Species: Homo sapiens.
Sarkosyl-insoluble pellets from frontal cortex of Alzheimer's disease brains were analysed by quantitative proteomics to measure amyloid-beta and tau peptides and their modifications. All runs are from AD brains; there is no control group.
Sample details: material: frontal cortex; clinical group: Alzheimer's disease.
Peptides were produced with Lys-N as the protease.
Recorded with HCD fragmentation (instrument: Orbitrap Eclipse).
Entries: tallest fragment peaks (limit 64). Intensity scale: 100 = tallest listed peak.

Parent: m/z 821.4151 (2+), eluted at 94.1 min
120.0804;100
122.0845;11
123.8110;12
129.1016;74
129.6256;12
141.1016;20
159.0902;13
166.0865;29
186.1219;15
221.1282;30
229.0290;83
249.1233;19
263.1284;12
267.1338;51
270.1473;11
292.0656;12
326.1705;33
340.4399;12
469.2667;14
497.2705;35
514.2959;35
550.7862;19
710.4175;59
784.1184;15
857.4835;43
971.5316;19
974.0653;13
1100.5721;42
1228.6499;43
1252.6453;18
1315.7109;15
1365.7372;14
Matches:
1. [Carbamidomethyl]-KTLNPVFNEQFTF, toss-up
2. K[Carbamidomethyl]TLNPVFNEQFTF, long shot
Interpreted peaks under the best match: imm. F (120.0804); y1 (166.0865); b1 (186.1219); y2-H2O (249.1233); y2 (267.1338); b2-NH3 (270.1473); b4-NH3 (497.2705); b4 (514.2959); b9²⁺ (550.7862); b6 (710.4175); b7 (857.4835); b8 (971.5316); b9 (1100.5721); b10 (1228.6499)